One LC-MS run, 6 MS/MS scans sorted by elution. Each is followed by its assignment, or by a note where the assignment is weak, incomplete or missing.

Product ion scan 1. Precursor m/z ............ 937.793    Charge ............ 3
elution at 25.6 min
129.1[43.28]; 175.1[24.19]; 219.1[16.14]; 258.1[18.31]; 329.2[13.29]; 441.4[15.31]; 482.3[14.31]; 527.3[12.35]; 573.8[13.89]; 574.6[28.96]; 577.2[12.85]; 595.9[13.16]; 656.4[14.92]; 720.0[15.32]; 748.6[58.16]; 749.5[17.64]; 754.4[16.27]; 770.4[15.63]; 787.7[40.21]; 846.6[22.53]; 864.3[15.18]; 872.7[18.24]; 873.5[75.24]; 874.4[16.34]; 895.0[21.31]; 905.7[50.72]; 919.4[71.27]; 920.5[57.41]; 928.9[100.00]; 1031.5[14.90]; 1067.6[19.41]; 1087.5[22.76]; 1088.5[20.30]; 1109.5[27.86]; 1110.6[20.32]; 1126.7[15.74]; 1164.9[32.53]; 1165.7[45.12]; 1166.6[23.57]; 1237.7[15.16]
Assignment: KGPAQPGSADAEKPFYVNVEFHHER picked at isotope +1
Chance of being right: 90%
Peak annotations:
129.1[43.28] [?]; 175.1[24.19] [y1]; 219.1[16.14] [?]; 258.1[18.31] [?]; 329.2[13.29] [?]; 441.4[15.31] [y3]; 482.3[14.31] [b5]; 527.3[12.35] [?]; 573.8[13.89] [?]; 574.6[28.96] [?]; 577.2[12.85] [?]; 595.9[13.16] [?]; 656.4[14.92] [?]; 720.0[15.32] [?]; 748.6[58.16] [?]; 749.5[17.64] [?]; 754.4[16.27] [?]; 770.4[15.63] [?]; 787.7[40.21] [y12++]; 846.6[22.53] [?]; 864.3[15.18] [?]; 872.7[18.24] [b17++]; 873.5[75.24] [?]; 874.4[16.34] [?]; 895.0[21.31] [y24+++]; 905.7[50.72] [?]; 919.4[71.27] [?]; 920.5[57.41] [?]; 928.9[100.00] [?]; 1031.5[14.90] [?]; 1067.6[19.41] [y8]; 1087.5[22.76] [?]; 1088.5[20.30] [?]; 1109.5[27.86] [b12]; 1110.6[20.32] [b12 13C]; 1126.7[15.74] [?]; 1164.9[32.53] [y20++]; 1165.7[45.12] [?]; 1166.6[23.57] [?]; 1237.7[15.16] [b13]

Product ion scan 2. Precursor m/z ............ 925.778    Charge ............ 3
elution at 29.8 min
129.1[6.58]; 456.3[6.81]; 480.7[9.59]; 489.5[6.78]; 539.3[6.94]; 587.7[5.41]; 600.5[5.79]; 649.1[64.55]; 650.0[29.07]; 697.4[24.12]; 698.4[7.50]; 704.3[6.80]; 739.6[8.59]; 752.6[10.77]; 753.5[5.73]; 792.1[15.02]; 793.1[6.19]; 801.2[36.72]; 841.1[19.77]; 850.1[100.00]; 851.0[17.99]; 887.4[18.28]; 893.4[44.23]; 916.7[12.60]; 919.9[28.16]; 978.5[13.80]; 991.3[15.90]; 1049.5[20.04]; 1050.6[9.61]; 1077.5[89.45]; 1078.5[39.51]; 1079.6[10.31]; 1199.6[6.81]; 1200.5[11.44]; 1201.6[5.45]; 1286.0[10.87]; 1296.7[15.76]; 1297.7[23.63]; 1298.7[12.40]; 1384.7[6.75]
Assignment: AYMRNPSSAVPPPAGSVKTS(ph)PGSPSPR
Chance of being right: 75%
Lower-ranked matches: AYMRNPSSAVPPPAGSVKT(ph)SPGSPSPR (10%)
These differ only in where the modification sits.
Peak annotations, taking the likeliest candidate:
129.1[6.58] [?]; 456.3[6.81] [y4]; 480.7[9.59] [?]; 489.5[6.78] [?]; 539.3[6.94] [b10++]; 587.7[5.41] [?]; 600.5[5.79] [y6]; 649.1[64.55] [y21-H3PO4+++]; 650.0[29.07] [?]; 697.4[24.12] [y7]; 698.4[7.50] [y7 13C]; 704.3[6.80] [?]; 739.6[8.59] [?]; 752.6[10.77] [?]; 753.5[5.73] [?]; 792.1[15.02] [?]; 793.1[6.19] [?]; 801.2[36.72] [y17-H3PO4++ or y16++]; 841.1[19.77] [y17-H2O++]; 850.1[100.00] [y17++]; 851.0[17.99] [?]; 887.4[18.28] [?]; 893.4[44.23] [prec-H3PO4+++]; 916.7[12.60] [?]; 919.9[28.16] [prec-H2O+++]; 978.5[13.80] [b9 or y20++]; 991.3[15.90] [b20-H3PO4++]; 1049.5[20.04] [a10]; 1050.6[9.61] [?]; 1077.5[89.45] [b10]; 1078.5[39.51] [b10 13C]; 1079.6[10.31] [?]; 1199.6[6.81] [?]; 1200.5[11.44] [b24-NH3++ or b24-H2O++]; 1201.6[5.45] [?]; 1286.0[10.87] [?]; 1296.7[15.76] [?]; 1297.7[23.63] [?]; 1298.7[12.40] [?]; 1384.7[6.75] [?]

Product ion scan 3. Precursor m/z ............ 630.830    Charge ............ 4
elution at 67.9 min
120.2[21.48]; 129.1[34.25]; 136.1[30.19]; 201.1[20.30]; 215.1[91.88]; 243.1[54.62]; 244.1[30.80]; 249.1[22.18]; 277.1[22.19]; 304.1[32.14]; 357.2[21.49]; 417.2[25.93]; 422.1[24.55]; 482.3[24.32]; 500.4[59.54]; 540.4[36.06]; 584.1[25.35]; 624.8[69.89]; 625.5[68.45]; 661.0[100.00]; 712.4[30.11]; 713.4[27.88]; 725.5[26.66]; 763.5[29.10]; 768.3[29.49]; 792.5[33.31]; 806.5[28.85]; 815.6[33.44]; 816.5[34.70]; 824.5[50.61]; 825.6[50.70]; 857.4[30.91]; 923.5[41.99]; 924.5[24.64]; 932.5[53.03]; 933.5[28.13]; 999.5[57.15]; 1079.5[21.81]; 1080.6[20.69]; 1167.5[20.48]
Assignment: EALKLPTAVFEGPSFGYTEHAVR picked at isotope +1
Chance of being right: 99%
Peak annotations:
120.2[21.48] [imm. F]; 129.1[34.25] [?]; 136.1[30.19] [imm. Y]; 201.1[20.30] [b2]; 215.1[91.88] [?]; 243.1[54.62] [?]; 244.1[30.80] [?]; 249.1[22.18] [?]; 277.1[22.19] [?]; 304.1[32.14] [?]; 357.2[21.49] [?]; 417.2[25.93] [?]; 422.1[24.55] [y11+++]; 482.3[24.32] [y4]; 500.4[59.54] [?]; 540.4[36.06] [y9++]; 584.1[25.35] [?]; 624.8[69.89] [?]; 625.5[68.45] [?]; 661.0[100.00] [y12++]; 712.4[30.11] [y6]; 713.4[27.88] [?]; 725.5[26.66] [y13++]; 763.5[29.10] [?]; 768.3[29.49] [?]; 792.5[33.31] [?]; 806.5[28.85] [b8-H2O]; 815.6[33.44] [?]; 816.5[34.70] [?]; 824.5[50.61] [b8]; 825.6[50.70] [?]; 857.4[30.91] [?]; 923.5[41.99] [b9]; 924.5[24.64] [b9 13C]; 932.5[53.03] [y8]; 933.5[28.13] [y8 13C]; 999.5[57.15] [?]; 1079.5[21.81] [y9]; 1080.6[20.69] [?]; 1167.5[20.48] [?]

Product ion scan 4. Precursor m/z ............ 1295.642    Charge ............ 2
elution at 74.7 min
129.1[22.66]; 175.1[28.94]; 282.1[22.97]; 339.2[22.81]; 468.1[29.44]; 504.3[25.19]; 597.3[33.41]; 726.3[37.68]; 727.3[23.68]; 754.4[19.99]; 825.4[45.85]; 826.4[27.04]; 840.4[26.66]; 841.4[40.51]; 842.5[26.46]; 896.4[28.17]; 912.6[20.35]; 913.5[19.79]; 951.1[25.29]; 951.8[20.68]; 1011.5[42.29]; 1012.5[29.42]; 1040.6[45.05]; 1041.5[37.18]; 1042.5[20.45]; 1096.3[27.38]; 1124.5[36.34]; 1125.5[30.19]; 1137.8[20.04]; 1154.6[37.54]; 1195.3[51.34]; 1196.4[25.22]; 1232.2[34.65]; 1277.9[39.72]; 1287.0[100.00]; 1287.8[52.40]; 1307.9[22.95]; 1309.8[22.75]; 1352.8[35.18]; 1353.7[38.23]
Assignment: SNHEEEVADLLAQIQ(deam)ASHITVER
Chance of being right: 90%
Peak annotations:
129.1[22.66] [?]; 175.1[28.94] [y1]; 282.1[22.97] [?]; 339.2[22.81] [b3]; 468.1[29.44] [b4]; 504.3[25.19] [y4]; 597.3[33.41] [b5]; 726.3[37.68] [b6]; 727.3[23.68] [?]; 754.4[19.99] [y6]; 825.4[45.85] [b7]; 826.4[27.04] [b7 13C]; 840.4[26.66] [?]; 841.4[40.51] [y7]; 842.5[26.46] [y7 13C]; 896.4[28.17] [b8]; 912.6[20.35] [y8]; 913.5[19.79] [?]; 951.1[25.29] [?]; 951.8[20.68] [?]; 1011.5[42.29] [b9]; 1012.5[29.42] [b9 13C]; 1040.6[45.05] [?]; 1041.5[37.18] [?]; 1042.5[20.45] [?]; 1096.3[27.38] [?]; 1124.5[36.34] [b10]; 1125.5[30.19] [b10 13C]; 1137.8[20.04] [?]; 1154.6[37.54] [y10]; 1195.3[51.34] [y21++]; 1196.4[25.22] [?]; 1232.2[34.65] [?]; 1277.9[39.72] [?]; 1287.0[100.00] [prec-H2O++]; 1287.8[52.40] [?]; 1307.9[22.95] [?]; 1309.8[22.75] [?]; 1352.8[35.18] [?]; 1353.7[38.23] [y12]

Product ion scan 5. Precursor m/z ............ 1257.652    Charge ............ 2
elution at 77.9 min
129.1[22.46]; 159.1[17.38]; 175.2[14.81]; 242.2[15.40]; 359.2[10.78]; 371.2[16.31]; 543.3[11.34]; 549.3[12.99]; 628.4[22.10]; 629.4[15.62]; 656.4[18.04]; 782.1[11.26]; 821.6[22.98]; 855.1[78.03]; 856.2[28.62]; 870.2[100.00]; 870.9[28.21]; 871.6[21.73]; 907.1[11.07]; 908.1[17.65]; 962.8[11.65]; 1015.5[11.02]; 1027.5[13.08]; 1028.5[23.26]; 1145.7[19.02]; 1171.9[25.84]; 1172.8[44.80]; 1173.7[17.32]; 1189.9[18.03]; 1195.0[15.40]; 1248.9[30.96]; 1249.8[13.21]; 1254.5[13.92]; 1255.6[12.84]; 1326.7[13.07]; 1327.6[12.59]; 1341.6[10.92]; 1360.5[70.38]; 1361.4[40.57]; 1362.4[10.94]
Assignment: LKEATISTLETEGISYLDSSDIK picked at isotope +1
Chance of being right: 90%
Peak annotations:
129.1[22.46] [y1-H2O]; 159.1[17.38] [?]; 175.2[14.81] [?]; 242.2[15.40] [b2]; 359.2[10.78] [?]; 371.2[16.31] [b3]; 543.3[11.34] [b5]; 549.3[12.99] [y5]; 628.4[22.10] [a6]; 629.4[15.62] [?]; 656.4[18.04] [b6]; 782.1[11.26] [?]; 821.6[22.98] [?]; 855.1[78.03] [?]; 856.2[28.62] [?]; 870.2[100.00] [?]; 870.9[28.21] [?]; 871.6[21.73] [?]; 907.1[11.07] [?]; 908.1[17.65] [?]; 962.8[11.65] [?]; 1015.5[11.02] [?]; 1027.5[13.08] [y9]; 1028.5[23.26] [?]; 1145.7[19.02] [?]; 1171.9[25.84] [?]; 1172.8[44.80] [?]; 1173.7[17.32] [?]; 1189.9[18.03] [?]; 1195.0[15.40] [?]; 1248.9[30.96] [?]; 1249.8[13.21] [?]; 1254.5[13.92] [?]; 1255.6[12.84] [?]; 1326.7[13.07] [y12]; 1327.6[12.59] [y12 13C]; 1341.6[10.92] [?]; 1360.5[70.38] [?]; 1361.4[40.57] [?]; 1362.4[10.94] [?]

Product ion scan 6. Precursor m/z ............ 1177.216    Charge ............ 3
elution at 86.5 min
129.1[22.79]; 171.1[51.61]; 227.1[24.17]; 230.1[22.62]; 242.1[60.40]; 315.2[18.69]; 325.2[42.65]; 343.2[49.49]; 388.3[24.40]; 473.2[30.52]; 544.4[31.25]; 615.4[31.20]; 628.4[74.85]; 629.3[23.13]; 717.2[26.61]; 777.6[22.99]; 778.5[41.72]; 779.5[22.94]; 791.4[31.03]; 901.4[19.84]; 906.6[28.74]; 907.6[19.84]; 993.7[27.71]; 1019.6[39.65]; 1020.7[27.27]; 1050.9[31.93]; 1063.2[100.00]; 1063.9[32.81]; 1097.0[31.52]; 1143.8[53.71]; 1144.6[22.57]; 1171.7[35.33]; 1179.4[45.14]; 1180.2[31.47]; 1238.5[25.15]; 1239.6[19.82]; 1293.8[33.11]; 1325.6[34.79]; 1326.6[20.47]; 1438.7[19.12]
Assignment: LGATPEMDEDLAWDSDN(deam)DSSSSSVLQYAGVLKK
Chance of being right: 35%
Lower-ranked matches: LGATPEMDEDLAWDSDNDSSSSSVLQYAGVLKK picked at isotope +1 (30%); LGATPEMDEDLAWDSDNDSSSSSVLQ(deam)YAGVLKK (15%)
Peak annotations, taking the likeliest candidate:
129.1[22.79] [y1-H2O]; 171.1[51.61] [b2]; 227.1[24.17] [?]; 230.1[22.62] [?]; 242.1[60.40] [b3]; 315.2[18.69] [a4]; 325.2[42.65] [b4-H2O]; 343.2[49.49] [b4]; 388.3[24.40] [y3]; 473.2[30.52] [?]; 544.4[31.25] [y5]; 615.4[31.20] [y6]; 628.4[74.85] [?]; 629.3[23.13] [?]; 717.2[26.61] [?]; 777.6[22.99] [y15++]; 778.5[41.72] [y7]; 779.5[22.94] [y7 13C]; 791.4[31.03] [?]; 901.4[19.84] [?]; 906.6[28.74] [y8]; 907.6[19.84] [y8 13C]; 993.7[27.71] [y19++]; 1019.6[39.65] [y9]; 1020.7[27.27] [y9 13C]; 1050.9[31.93] [y20++]; 1063.2[100.00] [y29+++]; 1063.9[32.81] [?]; 1097.0[31.52] [y30+++]; 1143.8[53.71] [y21++]; 1144.6[22.57] [?]; 1171.7[35.33] [?]; 1179.4[45.14] [y22++]; 1180.2[31.47] [?]; 1238.5[25.15] [?]; 1239.6[19.82] [?]; 1293.8[33.11] [y24++]; 1325.6[34.79] [?]; 1326.6[20.47] [?]; 1438.7[19.12] [?]

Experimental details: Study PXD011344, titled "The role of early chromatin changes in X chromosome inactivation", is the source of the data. The biological material was derived from Mus musculus. Sample details: strain: TX1072 female embryonic stem cell line or derived clone; material: embryonic stem cell nuclear extract; extract: anti-FLAG immunoprecipitation, on-bead digest. enzyme=trypsin. Data were collected with HCD fragmentation on Orbitrap Fusion. Fragment tolerance: 0.5 m/z.